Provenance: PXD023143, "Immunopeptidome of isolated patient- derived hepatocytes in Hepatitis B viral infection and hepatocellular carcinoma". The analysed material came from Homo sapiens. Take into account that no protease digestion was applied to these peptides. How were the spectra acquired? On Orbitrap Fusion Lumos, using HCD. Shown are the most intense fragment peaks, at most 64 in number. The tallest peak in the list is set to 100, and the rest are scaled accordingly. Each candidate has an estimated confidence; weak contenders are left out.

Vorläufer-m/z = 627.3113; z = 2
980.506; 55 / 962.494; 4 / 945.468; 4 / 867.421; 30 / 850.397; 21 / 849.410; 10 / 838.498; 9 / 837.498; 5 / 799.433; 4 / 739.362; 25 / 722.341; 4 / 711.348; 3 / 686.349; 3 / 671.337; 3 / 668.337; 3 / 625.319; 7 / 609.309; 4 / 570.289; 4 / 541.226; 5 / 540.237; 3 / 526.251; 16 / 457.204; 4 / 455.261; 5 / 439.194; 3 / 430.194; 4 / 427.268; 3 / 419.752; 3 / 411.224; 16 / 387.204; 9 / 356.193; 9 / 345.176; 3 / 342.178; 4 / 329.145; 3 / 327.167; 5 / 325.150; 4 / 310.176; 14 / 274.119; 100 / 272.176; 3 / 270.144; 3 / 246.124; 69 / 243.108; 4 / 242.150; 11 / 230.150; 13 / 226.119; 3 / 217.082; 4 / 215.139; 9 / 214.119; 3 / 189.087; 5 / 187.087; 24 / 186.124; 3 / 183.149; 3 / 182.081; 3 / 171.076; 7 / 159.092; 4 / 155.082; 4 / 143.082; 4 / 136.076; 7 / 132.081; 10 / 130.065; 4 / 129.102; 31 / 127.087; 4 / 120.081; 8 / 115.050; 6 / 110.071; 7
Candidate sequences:
  SWIQNVDTKY (confidence 99%)
Mods: none; Intensity explained: 72%; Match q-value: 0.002; Protein match: Apolipoprotein B-100 (APOB, P04114); Residues: 2247-2256; Order not shown by the fragments: S1-W2
Peaks accounted for:
* 182.081 = y1
* 310.176 = y2
* 411.224 = y3
* 526.251 = y4
* 625.319 = y5
* 739.362 = y6
* 867.421 = y7
* 980.506 = y8
* 274.119 = b2
* 387.204 = b3
* 722.341 = y6-NH3
* 849.410 = y7-H2O
* 850.397 = y7-NH3
* 962.494 = y8-H2O
* 711.348 = b6-NH3
* 246.124 = a2
* 186.124 = internal NV-CO
* 189.087 = internal DT-CO
* 214.119 = internal NV
* 217.082 = internal DT
* 230.150 = internal TK
* 242.150 = internal IQ
* 243.108 = internal QN
* 327.167 = internal DTK-H2O
* 329.145 = internal NVD
* 342.178 = internal QNV
* 345.176 = internal DTK
* 356.193 = internal IQN
* 430.194 = internal NVDT
* 455.261 = internal IQNV
* 457.204 = internal QNVD
* 136.076 = Y immonium
* 159.092 = W immonium